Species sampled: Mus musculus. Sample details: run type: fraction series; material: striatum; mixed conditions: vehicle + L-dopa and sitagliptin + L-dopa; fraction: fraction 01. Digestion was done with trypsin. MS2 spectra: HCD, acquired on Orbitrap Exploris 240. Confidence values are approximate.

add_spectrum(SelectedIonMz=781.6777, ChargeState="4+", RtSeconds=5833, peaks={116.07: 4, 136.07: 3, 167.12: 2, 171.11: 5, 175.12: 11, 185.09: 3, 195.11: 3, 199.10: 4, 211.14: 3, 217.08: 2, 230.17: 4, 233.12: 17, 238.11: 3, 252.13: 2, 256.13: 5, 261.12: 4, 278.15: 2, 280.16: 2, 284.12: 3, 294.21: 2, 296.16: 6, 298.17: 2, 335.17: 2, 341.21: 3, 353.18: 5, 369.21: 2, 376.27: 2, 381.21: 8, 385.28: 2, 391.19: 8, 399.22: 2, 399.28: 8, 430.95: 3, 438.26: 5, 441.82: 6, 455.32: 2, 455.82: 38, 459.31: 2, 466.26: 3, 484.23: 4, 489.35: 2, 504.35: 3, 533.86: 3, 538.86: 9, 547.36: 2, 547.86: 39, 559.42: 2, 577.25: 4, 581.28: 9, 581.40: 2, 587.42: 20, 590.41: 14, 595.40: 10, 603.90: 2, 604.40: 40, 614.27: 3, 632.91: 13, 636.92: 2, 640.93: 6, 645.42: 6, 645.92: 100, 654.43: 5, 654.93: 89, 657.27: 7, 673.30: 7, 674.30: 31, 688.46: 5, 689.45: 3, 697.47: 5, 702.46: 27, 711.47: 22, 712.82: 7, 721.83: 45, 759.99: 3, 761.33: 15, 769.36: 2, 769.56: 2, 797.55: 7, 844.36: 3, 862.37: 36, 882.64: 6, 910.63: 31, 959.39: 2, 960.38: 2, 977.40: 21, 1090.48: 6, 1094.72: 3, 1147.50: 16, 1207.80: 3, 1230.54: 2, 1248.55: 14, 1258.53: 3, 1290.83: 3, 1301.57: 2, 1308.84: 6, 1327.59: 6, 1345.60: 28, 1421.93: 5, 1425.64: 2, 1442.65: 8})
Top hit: (tmt)-K(tmt)PLLPSLTLPYPPTGLDTSPGESER (secure)
Elemental formula: C136[13C]8H233N31[15N]2O43
Precursor error: -14.5 ppm
Order not fixed by the main ion series: P2-L3, G21-E22, S23-E24
Ion assignments: imm. Y = 136.07 | internal-PP-CO = 167.12 | internal-GL = 171.11 | y1 = 175.12 | internal-PS = 185.09 | internal-PP = 195.11 | internal-PT = 199.10 | internal-PL = 211.14 | internal-DT = 217.08 | cleaved tag = 230.17 | internal-PY-CO = 233.12 | internal-PTG-H2O = 238.11 | internal-PTG = 256.13 | internal-PY = 261.12 | internal-PPT-H2O = 278.15 | internal-LPS-H2O = 280.16 | internal-PGE = 284.12 | b1 2+ = 294.21 | internal-PPT = 296.16 | internal-LPS = 298.17 | internal-PPTG = 353.18 | internal-PTGL = 369.21 | y3 = 391.19 | internal-PSLT = 399.22 | b3 2+ = 399.28 | b4 2+ = 455.82 | internal-PPTGL = 466.26 | internal-PTGLD = 484.23 | b5 2+ = 504.35 | b6-H2O 2+ = 538.86 | b6 2+ = 547.86 | a1 = 559.42 | y5 = 577.25 | internal-PPTGLD = 581.28 | b1 = 587.42 | b7-H2O 2+ = 595.40 | b7 2+ = 604.40 | b8-H2O 2+ = 645.92 | b8 2+ = 654.93 | y6-NH3 = 657.27 | y13 2+ = 673.30 | y6 = 674.30 | b9-H2O 2+ = 702.46 | b9 2+ = 711.47 | y14-H2O 2+ = 712.82 | y14 2+ = 721.83 | b10 2+ = 759.99 | y7 = 761.33 | a3 = 769.56 | b3 = 797.55 | y8-H2O = 844.36 | y8 = 862.37 | a4 = 882.64 | b4 = 910.63 | y9-H2O = 959.39 | y9-NH3 = 960.38 | y9 = 977.40 | y10 = 1090.48 | b6 = 1094.72 | y11 = 1147.50 | b7 = 1207.80 | y12-H2O = 1230.54 | y12 = 1248.55 | b8-H2O = 1290.83 | b8 = 1308.84 | y13-H2O = 1327.59 | y13 = 1345.60 | b9 = 1421.93 | y14 = 1442.65